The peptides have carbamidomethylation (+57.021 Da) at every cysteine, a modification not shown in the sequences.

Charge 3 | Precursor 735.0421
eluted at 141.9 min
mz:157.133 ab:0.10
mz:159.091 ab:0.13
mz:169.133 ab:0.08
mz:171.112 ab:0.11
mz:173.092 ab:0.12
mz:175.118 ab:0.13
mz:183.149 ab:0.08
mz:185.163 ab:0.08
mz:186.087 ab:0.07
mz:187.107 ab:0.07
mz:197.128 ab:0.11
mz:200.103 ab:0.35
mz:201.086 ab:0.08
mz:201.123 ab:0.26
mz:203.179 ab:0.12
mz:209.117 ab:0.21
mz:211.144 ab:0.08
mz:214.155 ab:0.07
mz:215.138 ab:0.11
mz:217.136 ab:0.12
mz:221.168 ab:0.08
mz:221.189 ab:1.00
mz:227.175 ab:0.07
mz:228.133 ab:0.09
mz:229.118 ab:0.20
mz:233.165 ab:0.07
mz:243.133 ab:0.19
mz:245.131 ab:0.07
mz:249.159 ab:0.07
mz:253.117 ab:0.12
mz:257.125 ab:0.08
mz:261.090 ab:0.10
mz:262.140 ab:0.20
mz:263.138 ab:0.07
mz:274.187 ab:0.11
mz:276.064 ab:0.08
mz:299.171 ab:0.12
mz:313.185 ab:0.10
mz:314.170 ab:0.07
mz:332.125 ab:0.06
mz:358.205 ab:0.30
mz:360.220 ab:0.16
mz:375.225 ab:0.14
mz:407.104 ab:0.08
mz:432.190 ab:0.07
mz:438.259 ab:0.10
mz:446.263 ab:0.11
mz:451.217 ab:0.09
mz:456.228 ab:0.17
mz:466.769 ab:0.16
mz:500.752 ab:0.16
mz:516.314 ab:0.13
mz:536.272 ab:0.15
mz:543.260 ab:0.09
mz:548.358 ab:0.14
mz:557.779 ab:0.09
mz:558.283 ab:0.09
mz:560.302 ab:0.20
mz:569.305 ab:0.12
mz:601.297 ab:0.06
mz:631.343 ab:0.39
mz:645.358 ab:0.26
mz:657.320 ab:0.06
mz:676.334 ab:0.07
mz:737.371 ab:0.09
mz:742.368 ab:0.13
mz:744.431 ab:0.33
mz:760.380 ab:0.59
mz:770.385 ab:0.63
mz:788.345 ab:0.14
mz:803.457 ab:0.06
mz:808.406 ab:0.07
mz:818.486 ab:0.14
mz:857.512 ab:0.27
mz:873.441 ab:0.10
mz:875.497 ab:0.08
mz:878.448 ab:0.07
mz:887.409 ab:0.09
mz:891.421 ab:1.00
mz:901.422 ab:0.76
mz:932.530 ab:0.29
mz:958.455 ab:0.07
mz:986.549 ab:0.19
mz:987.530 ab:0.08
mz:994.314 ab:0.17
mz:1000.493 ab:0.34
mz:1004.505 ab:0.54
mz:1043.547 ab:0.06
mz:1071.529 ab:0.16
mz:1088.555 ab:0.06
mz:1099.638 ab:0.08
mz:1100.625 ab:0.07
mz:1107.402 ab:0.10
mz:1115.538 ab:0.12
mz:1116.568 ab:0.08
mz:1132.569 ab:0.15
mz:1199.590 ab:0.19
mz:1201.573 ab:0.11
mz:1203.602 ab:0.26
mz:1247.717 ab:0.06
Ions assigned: 262.140 y2 +DK, 375.225 y3 +L, 446.263 y4 +A, 560.302 y5 +N, 631.343 y6 +A, 760.380 y7 +E, 891.421 y8 +M, 1004.505 y9 +L, 1132.569 y10 +Q, 1203.602 y11 +A, 211.144 b2 +IP, 456.228 b5 +GGM, 569.305 b6 +I, 770.385 b8 +SN, 901.422 b9 +M, 1000.493 b10 +V, 1071.529 b11 +A, 1199.590 b12 +Q, 742.368 y7-H2O, 1115.538 y10-NH3, 557.779 y10-H2O++, 183.149 a2, 257.125 int ANA, 299.171 int VAQ, 313.185 int AQL, 332.125 int MEA, 432.190 int SNMV, 543.260 int PGGMIS, 558.283 y10-H2O++ M+1
Sequences that fit:
- IPGGMISNMVAQLMEANALDK (0.90)
Molecular formula: C93H159N25O30S3
Precursor mass error: +9.0 ppm
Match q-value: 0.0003
Organism: Aquifex aeolicus
Precursor neutral mass: 2202.104 Da
Order not fixed by the main ion series: I1-P2, G3-M5, S7-N8, D20-K21

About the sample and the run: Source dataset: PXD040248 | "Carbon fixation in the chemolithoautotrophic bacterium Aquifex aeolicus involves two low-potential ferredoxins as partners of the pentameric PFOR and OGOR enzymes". The sample was prepared from Aquifex aeolicus. The sample: strain: VF5; material: cells; medium: SME mineral medium with thiosulfate under H2/CO2; time: late exponential phase; extract: total protein extract (5% SDS), S-Trap digestion. The protease here was trypsin. The mass spectrometer used was Q Exactive, with HCD as the fragmentation method.